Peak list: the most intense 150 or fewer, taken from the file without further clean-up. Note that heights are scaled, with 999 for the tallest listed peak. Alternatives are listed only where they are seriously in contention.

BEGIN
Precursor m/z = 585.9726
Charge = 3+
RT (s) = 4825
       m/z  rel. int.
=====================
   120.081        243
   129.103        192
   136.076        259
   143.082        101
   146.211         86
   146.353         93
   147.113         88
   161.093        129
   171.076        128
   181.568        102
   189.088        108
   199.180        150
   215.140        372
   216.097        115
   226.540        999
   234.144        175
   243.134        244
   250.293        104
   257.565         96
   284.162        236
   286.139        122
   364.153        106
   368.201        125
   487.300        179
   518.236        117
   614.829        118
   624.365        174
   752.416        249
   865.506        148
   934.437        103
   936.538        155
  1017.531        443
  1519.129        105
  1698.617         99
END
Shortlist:
* IEADVYEALQHAIGAR - 90%
Modified residues: none; Chemical formula: C77H122N22O25; Mass error: +0.5 ppm; Share of listed intensity explained: 36%; Order not shown by the fragments: I1-E2, A3-V5, Y6-E7, A12-R16
Peaks accounted for: 136.08 [immonium Y] | 215.14 [a2] | 243.13 [b2] | 286.14 [int. ADV] | 364.15 [int. YEA] | 368.20 [y7-17(2+)] | 487.30 [y5] | 614.83 [y11(2+)] | 624.37 [y6] | 752.42 [y7] | 865.51 [y8] | 936.54 [y9]

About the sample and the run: Derived from Fomitopsis pinicola. The protease here was trypsin. Mass spectrometer used: Orbitrap Exploris 480.